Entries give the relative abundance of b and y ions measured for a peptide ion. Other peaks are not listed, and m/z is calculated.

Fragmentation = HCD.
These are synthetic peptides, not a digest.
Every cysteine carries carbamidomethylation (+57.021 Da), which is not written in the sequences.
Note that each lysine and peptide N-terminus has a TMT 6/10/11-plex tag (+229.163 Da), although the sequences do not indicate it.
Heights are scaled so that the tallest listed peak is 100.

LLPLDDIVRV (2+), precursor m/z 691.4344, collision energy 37
274.187 7 y2
343.254 100 b1
373.256 4 y3
456.338 93 b2
463.769 3 y8^2+
486.340 59 y4
553.391 2 b3
601.367 52 y5
632.895 14 b9^2+
666.475 6 b4
716.394 4 y6
781.502 24 b5
829.478 3 y7
896.529 52 b6
926.531 56 y8
1009.613 13 b7
1039.615 22 y9
1108.682 5 b8

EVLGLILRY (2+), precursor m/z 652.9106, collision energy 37
182.081 4 y1
338.182 7 y2
359.213 39 b1
451.266 5 y3
458.281 24 b2
562.374 33 b8^2+
564.350 4 y4
628.387 57 b4
677.434 4 y5
734.456 22 y6
741.471 100 b5
847.540 25 y7
854.555 57 b6
946.608 34 y8
967.639 14 b7

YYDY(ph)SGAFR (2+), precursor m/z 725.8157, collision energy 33
175.119 95 y1
322.187 26 y2
393.224 75 y3
450.246 11 y4
537.278 7 y5
556.297 16 b2
671.324 100 b3
780.308 90 y6
895.335 18 y7
914.353 14 b4
1001.385 11 b5
1058.398 70 y8
1129.444 65 b7
1276.512 39 b8

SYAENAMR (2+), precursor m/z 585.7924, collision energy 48
175.119 100 y1
246.123 3 y4^2+
306.159 9 y2
317.202 36 b1
377.197 9 y3
480.266 43 b2
491.239 23 y4
551.303 49 b3
680.345 60 b4
691.319 9 y6
794.388 36 b5
854.383 6 y7
865.425 6 b6

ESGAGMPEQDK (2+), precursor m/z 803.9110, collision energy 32
359.213 26 b1
376.276 68 y1
446.245 14 b2
491.303 13 y2
503.266 11 b3
574.303 24 b4
619.361 19 y3
631.325 32 b5
762.365 83 b6
845.457 100 y5
976.497 9 y6
988.461 17 b8
1033.519 20 y7
1104.556 7 y8
1116.519 8 b9
1161.577 16 y9
1231.546 74 b10
1248.609 39 y10

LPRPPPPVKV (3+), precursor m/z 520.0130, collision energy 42
298.708 37 b3^2+
336.236 8 y4^2+
343.254 100 b1
347.234 9 b4^2+
384.763 36 y5^2+
395.760 12 b5^2+
433.289 18 y6^2+
444.287 23 b6^2+
475.344 30 y2
481.815 19 y7^2+
492.813 14 b7^2+
542.347 6 b8^2+
559.866 2 y8^2+
574.413 11 y3
596.408 12 b3
608.392 25 y9^2+
671.465 64 y4
693.461 5 b4
768.518 55 y5
865.571 19 y6
962.624 14 y7
1083.688 5 b8

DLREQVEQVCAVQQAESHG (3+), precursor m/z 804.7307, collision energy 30
213.098 73 y2
300.130 43 y3
307.695 2 b3^2+
345.197 25 b1
372.216 3 b4^2+
429.173 11 y4
436.245 5 b5^2+
458.281 3 b2
485.780 4 b6^2+
500.210 15 y5
550.301 29 b7^2+
614.330 51 b8^2+
628.269 5 y6
663.864 37 b9^2+
743.880 66 b10^2+
756.327 6 y7
779.398 100 b11^2+
828.932 60 b12^2+
855.396 5 y8
892.962 49 b13^2+
926.433 5 y9
956.991 25 b14^2+
970.552 5 b6
992.510 17 b15^2+
1034.497 6 y18^2+
1057.031 19 b16^2+
1086.463 6 y10
1099.594 6 b7
1100.547 11 b17^2+
1185.532 3 y11
1227.653 5 b8
1326.721 5 b9
1557.789 3 b11
1656.858 7 b12

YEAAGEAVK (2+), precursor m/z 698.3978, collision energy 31
376.276 100 y1
393.234 34 b1
522.276 87 b2
546.381 27 y3
593.313 74 b3
664.350 29 b4
732.445 27 y5
803.482 32 y6
850.414 36 b6
874.520 27 y7
921.452 26 b7
1003.562 62 y8
1020.520 72 b8

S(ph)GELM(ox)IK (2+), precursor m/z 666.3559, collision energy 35
376.276 100 y1
397.169 56 b1
454.190 5 b2
489.360 46 y2
583.233 43 b3
636.395 17 y3
696.317 21 b4
749.479 13 y4
843.352 6 b5
878.522 3 y5
935.543 12 y6
956.436 5 b6

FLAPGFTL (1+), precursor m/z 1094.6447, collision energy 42
233.150 4 y2
377.239 100 b1
490.323 33 b2
561.360 7 b3